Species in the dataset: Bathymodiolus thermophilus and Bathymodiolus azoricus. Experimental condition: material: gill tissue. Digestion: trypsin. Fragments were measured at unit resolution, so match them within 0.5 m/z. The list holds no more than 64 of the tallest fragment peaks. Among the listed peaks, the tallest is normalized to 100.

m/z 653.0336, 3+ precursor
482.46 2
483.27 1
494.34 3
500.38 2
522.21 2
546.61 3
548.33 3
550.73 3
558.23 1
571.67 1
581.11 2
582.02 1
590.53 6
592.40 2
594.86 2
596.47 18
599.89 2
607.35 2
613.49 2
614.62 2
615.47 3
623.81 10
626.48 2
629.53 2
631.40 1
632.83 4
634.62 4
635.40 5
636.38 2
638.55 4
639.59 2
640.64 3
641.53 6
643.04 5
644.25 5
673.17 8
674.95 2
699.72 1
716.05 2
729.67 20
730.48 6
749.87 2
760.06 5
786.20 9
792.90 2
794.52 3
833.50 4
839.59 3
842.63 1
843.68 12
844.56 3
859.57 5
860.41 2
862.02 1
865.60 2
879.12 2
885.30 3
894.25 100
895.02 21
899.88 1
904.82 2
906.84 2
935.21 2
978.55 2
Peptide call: AVTDIIDELKGENVVTLK, 0.99
Modifications: none
Formula: C86H149N21O30
Calculated mass: 1956.0779 Da
Error: +0.5 ppm
Explained intensity: 50%
Bonds covered: 7 of 17
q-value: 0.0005
Precursor neutral mass: 1956.079 Da
Stretches of unproven order: A1-V2, I6-D7, E8-L9, G11-K18
Matched peaks:
482.46 2 ?
483.27 1 ?
494.34 3 y9++
500.38 2 ?
522.21 2 ?
546.61 3 ?
548.33 3 ?
550.73 3 ?
558.23 1 ?
571.67 1 ?
581.11 2 ?
582.02 1 ?
590.53 6 ?
592.40 2 ?
594.86 2 ?
596.47 18 y16+++
599.89 2 ?
607.35 2 ?
613.49 2 ?
614.62 2 ?
615.47 3 y11++
623.81 10 ?
626.48 2 ?
629.53 2 ?
631.40 1 ?
632.83 4 ?
634.62 4 ?
635.40 5 ?
636.38 2 ?
638.55 4 ?
639.59 2 ?
640.64 3 ?
641.53 6 ?
643.04 5 ?
644.25 5 ?
673.17 8 ?
674.95 2 ?
699.72 1 ?
716.05 2 ?
729.67 20 y13++
730.48 6 ?
749.87 2 ?
760.06 5 ?
786.20 9 y14++
792.90 2 ?
794.52 3 ?
833.50 4 ?
839.59 3 ?
842.63 1 ?
843.68 12 y15++
844.56 3 ?
859.57 5 y8
860.41 2 y8 isotope
862.02 1 ?
865.60 2 ?
879.12 2 ?
885.30 3 ?
894.25 100 y16++
895.02 21 ?
899.88 1 ?
904.82 2 ?
906.84 2 ?
935.21 2 ?
978.55 2 ?